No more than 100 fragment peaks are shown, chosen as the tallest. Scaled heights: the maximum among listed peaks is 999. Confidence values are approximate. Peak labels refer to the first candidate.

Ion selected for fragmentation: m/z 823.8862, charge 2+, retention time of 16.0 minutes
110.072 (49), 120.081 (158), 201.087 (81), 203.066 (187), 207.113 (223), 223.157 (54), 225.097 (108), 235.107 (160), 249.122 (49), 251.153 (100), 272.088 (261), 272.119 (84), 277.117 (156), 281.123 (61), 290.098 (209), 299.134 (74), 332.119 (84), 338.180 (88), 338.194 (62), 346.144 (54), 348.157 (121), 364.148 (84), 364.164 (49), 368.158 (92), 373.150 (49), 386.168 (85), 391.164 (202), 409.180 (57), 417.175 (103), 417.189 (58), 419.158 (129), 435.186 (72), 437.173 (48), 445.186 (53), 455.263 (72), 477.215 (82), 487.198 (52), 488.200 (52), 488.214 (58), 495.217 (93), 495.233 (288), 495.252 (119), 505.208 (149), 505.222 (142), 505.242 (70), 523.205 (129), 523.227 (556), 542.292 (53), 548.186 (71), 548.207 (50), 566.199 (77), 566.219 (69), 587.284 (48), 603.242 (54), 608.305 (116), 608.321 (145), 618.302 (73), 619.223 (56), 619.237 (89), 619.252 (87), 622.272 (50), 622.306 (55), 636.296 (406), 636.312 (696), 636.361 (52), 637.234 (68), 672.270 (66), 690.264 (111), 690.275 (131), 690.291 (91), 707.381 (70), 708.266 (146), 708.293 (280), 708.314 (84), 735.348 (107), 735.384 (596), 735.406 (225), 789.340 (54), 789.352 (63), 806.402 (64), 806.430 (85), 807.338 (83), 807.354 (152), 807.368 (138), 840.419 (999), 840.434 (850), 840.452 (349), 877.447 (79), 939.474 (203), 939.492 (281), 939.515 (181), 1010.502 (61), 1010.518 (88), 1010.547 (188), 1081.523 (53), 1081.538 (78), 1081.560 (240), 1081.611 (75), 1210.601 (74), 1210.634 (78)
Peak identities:
m/z 455.263: y4
m/z 542.292: y5
m/z 840.419: y8
m/z 939.492: y9
m/z 1010.518: y10
m/z 1081.560: y11
m/z 1210.601: y12
m/z 203.066: b2
m/z 290.098: b3
m/z 437.173: b4
m/z 566.219: b5
m/z 637.234: b6
m/z 708.293: b7
m/z 807.354: b8
m/z 272.088: b3-H2O
m/z 419.158: b4-H2O
m/z 548.207: b5-H2O
m/z 619.237: b6-H2O
m/z 690.275: b7-H2O
m/z 789.340: b8-H2O
m/z 281.123: int. PSN-H2O
m/z 299.134: int. PSN
m/z 338.180: int. SHI
m/z 348.157: int. FEA
m/z 364.148: int. SFE
m/z 386.168: int. PSNS
m/z 435.186: int. SFEA
m/z 523.227: int. PSNSH
m/z 636.312: int. PSNSHI
m/z 110.072: imm H
m/z 120.081: imm F
Top hit: SDSFEAAVPSNSHIVS
Confidence: 99%
Modifications: none | Elemental formula: C70H107N19O27 | Matched intensity: 40% | Species: Homo sapiens | Precursor neutral mass: 1645.758 Da | Residues whose order the peaks leave open: S1-D2, P9-N11, H13-S16

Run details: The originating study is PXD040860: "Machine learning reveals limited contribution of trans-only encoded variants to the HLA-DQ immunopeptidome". The analysed material came from Homo sapiens. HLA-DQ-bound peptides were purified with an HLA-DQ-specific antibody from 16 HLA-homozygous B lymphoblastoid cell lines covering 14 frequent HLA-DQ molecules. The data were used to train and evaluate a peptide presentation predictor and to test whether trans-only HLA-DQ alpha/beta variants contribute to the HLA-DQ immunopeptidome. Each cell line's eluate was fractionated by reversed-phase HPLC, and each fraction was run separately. The sample: run type: fraction series; strain: IHW09090; material: HLA-homozygous B lymphoblastoid cells; medium: RPMI with 15% fetal bovine serum and sodium pyruvate; extract: HLA-DQ-bound peptides (SPVL3 antibody affinity eluate); fraction: RP-HPLC fraction 19. These peptides were analyzed without prior protease digestion. Data were collected on TripleTOF 5600.